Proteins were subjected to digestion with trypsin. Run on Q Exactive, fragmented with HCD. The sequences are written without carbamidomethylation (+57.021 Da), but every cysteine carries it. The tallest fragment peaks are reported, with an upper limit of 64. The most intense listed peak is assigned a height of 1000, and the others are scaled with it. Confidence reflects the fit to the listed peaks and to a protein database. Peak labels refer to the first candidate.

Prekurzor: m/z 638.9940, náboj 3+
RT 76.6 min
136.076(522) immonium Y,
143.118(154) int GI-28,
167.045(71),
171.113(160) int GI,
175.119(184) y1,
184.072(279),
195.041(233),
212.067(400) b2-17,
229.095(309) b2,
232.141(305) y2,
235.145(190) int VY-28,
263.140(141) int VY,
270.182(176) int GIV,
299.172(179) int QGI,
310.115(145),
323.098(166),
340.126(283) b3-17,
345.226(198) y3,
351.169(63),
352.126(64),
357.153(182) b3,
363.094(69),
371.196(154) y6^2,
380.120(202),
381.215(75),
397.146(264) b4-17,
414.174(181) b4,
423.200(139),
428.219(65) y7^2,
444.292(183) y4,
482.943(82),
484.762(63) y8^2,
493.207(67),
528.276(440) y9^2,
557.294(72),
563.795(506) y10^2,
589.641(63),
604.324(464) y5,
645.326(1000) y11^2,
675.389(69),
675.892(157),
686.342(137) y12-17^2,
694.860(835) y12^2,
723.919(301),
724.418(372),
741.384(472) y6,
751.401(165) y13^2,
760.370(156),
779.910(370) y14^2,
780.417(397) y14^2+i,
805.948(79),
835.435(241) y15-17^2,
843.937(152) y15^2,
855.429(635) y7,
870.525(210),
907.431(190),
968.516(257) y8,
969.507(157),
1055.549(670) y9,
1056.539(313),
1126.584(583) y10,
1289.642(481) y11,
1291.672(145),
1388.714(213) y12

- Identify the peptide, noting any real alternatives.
  NNQGIVYASLNHCVIGR (prob. 99%)

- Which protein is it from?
  B- and T-lymphocyte attenuator (Btla, Q7TSA3), residues 268 to 284.